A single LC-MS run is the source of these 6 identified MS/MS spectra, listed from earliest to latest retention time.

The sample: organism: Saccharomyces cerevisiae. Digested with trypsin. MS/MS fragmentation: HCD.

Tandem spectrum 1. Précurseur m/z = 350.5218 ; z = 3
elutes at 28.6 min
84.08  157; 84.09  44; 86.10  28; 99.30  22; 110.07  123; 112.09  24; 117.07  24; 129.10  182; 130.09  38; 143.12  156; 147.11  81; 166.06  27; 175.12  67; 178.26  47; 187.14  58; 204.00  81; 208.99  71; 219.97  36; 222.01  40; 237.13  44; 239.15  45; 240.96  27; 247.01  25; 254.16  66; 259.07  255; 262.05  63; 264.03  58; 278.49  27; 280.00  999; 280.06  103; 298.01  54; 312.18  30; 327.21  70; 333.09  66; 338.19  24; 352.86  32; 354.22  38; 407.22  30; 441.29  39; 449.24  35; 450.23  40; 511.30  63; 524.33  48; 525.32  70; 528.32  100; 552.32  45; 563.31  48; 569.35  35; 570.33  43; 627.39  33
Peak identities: {"175.12": "y1+", "312.18": "y2+", "449.24": "y3+", "407.22": "y6++", "237.13": "b2+", "110.07": "immonium H", "112.09": "immonium R-NH3"}
Best match: HVHVQHHR
ID confidence: 90%
Bond coverage: 4 of 7
Precursor neutral mass: 1048.544 Da
Order taken from the database: H1-V2, H3-Q5

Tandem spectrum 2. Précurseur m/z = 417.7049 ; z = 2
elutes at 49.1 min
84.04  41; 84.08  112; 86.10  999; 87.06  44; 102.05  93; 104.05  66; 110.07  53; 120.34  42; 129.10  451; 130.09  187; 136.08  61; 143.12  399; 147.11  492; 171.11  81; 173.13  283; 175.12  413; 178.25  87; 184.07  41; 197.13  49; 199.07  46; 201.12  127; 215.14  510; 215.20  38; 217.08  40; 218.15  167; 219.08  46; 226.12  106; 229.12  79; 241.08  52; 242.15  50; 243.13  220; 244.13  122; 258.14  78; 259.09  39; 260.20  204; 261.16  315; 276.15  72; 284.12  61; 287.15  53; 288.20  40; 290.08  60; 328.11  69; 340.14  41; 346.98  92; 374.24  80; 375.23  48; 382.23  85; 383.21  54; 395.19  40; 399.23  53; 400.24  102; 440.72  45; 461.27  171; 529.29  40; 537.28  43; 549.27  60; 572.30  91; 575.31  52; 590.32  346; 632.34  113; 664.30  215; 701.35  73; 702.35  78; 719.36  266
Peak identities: {"147.11": "y1+", "276.15": "y2+", "549.27": "y4+", "664.30": "y5+", "171.11": "b2+", "129.10": "y1-H2O+", "130.09": "y1-NH3+", "143.12": "a2+", "258.14": "a3+", "84.04": "immonium E-H2O", "84.08": "immonium K-NH3", "86.10": "immonium L/I", "102.05": "immonium E"}
Best match: GIDC[+71.0371]VEK
ID confidence: 90%
Precursor neutral mass: 833.395 Da

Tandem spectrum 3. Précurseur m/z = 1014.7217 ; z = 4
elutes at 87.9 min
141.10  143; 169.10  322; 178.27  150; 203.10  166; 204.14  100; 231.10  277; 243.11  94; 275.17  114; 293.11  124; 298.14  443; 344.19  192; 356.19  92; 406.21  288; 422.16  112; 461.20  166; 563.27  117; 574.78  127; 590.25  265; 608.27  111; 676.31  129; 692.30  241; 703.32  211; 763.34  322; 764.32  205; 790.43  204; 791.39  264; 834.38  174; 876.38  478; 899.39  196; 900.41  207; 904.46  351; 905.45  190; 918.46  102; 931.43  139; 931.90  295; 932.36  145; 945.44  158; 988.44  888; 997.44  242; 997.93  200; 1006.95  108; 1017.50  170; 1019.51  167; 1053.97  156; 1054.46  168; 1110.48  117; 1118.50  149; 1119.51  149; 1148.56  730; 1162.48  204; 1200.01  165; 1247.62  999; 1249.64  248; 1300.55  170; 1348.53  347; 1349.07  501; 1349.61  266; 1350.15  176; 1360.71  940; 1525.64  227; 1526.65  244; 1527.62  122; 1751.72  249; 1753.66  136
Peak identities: {"204.14": "y2+", "275.17": "y3+", "406.21": "y4+", "608.27": "y6+", "988.44": "y10+", "1162.48": "y11+", "1525.64": "y14+", "763.34": "y14++", "1751.72": "y16+", "876.38": "y16++", "997.44": "y18++", "1053.97": "y19++", "1118.50": "y20++", "1200.01": "y21++", "899.39": "y24+++", "231.10": "b2+", "344.19": "b3+", "790.43": "b7+", "1019.51": "b9+", "1148.56": "b10+", "574.78": "b10++", "1247.62": "b11+", "1360.71": "b12+", "590.25": "y6-H2O+", "931.90": "y17-NH3++", "203.10": "a2+", "141.10": "int PA-CO", "169.10": "int PA", "243.11": "int NQ", "293.11": "int EY", "298.14": "int PAE", "461.20": "int PAEY", "692.30": "int PHVNDE", "1526.65": "y14+ iso1"}
Best match: TEILPHVNDEVLPAEYELNQPEPEHC[+71.0371]PGPESDMAGK
ID confidence: 90%
Precursor neutral mass: 4054.858 Da

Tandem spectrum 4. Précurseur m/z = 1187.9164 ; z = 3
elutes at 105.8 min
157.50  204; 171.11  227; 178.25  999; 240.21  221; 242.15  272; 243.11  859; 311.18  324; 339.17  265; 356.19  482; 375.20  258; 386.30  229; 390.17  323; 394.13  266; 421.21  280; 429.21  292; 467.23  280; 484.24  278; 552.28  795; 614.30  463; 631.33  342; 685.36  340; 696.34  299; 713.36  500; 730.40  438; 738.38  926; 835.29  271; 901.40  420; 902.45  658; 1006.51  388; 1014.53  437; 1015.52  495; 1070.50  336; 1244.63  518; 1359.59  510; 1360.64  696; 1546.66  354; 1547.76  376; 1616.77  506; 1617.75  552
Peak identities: {"552.28": "y4+", "738.38": "y6+", "1014.53": "y8+", "1244.63": "y10+", "1616.77": "y13+", "171.11": "b2+", "242.15": "b3+", "356.19": "b4+", "631.33": "b6+", "730.40": "b7+", "421.21": "y3-NH3+", "339.17": "b4-NH3+", "467.23": "b5-NH3+", "614.30": "b6-NH3+", "713.36": "b7-NH3+", "243.11": "int NQ", "394.13": "int YDD", "429.21": "int SVNQ"}
Best match: LGANQFVIYDDKPLGWQAWDTELYSVNQYK
ID confidence: 90%
Bond coverage: 10 of 29
Precursor neutral mass: 3560.727 Da
Order taken from the database: L1-G2, Q5-F6, I8-Q17, A18-D20, T21-E22, L23-Y24, S25-V26, N27-K30

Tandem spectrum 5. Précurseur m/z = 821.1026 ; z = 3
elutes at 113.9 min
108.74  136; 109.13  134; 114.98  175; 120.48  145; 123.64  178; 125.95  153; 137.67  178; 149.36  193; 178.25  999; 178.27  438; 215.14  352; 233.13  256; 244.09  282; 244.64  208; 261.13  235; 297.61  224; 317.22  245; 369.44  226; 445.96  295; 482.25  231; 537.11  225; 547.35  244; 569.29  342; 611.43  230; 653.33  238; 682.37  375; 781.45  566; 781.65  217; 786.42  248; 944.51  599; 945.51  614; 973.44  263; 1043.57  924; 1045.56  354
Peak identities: {"482.25": "y4+", "569.29": "y5+", "682.37": "y6+", "781.45": "y7+", "944.51": "y8+", "1043.57": "y9+", "261.13": "b2+", "233.13": "a2+", "945.51": "y8+ iso1"}
Best match: M[Oxidation]LSLLSELSSNNIVYVLSSFTK
ID confidence: 90%
Bond coverage: 7 of 21
Precursor neutral mass: 2460.286 Da
Order taken from the database: M1-L2, S3-I13, S19-K22

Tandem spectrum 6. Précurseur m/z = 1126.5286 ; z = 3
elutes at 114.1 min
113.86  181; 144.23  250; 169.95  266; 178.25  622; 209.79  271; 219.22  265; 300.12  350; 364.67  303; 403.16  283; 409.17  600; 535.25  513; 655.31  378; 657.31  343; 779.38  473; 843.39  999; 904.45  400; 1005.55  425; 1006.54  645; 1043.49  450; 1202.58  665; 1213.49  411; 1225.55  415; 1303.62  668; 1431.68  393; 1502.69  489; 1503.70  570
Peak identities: {"409.17": "y3+", "655.31": "y5+", "843.39": "y7+", "1043.49": "y9+", "1431.68": "y13+", "1502.69": "y14+", "535.25": "b6+", "1225.55": "b12+", "1503.70": "y14+ iso1"}
Best match: ASAFSALTTM[Oxidation]VEYATDTVAETSASISTFVM[Oxidation]DK
ID confidence: 90%
Bond coverage: 8 of 31
Precursor neutral mass: 3376.564 Da
Order taken from the database: A1-A6, L7-E12, Y13-V18, E20-A23, S24-I25, S26-T27, F28-V29, M30-K32